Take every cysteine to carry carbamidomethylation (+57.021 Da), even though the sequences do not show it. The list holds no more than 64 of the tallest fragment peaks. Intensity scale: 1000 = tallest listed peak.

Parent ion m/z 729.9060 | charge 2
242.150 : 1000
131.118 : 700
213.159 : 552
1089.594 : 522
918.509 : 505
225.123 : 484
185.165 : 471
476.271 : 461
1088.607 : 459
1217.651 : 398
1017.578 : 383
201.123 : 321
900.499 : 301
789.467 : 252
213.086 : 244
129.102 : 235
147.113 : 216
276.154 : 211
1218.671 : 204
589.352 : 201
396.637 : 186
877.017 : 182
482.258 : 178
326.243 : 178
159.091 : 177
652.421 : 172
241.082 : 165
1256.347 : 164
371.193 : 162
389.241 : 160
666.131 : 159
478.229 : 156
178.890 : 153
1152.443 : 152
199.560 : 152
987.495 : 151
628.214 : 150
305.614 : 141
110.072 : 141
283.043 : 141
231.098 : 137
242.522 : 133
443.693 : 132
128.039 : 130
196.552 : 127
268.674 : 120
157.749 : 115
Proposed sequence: LQEAVESLLSLEK (0.99)
Modifications: none; Chemical formula: C64H111N15O23; Mass error: -0.2 ppm; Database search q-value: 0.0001; Neutral mass: 1457.797 Da
Interpreted peaks: [(242.150, "b2"), (918.509, "y8"), (225.123, "b2-NH3"), (476.271, "y4"), (1088.607, "y10"), (1217.651, "y11"), (1017.578, "y9"), (201.123, "int(SL)"), (900.499, "y8-H2O"), (789.467, "y7"), (129.102, "y1-H2O"), (147.113, "y1"), (276.154, "y2"), (589.352, "y5"), (371.193, "b3"), (389.241, "y3")]

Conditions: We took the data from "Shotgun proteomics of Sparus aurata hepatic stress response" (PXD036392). Sample source (organism): Sparus aurata. Conditions of this sample: material: liver; trial: overcrowding; time: 54 days. Proteolysis was carried out with trypsin. Data acquired on Q Exactive.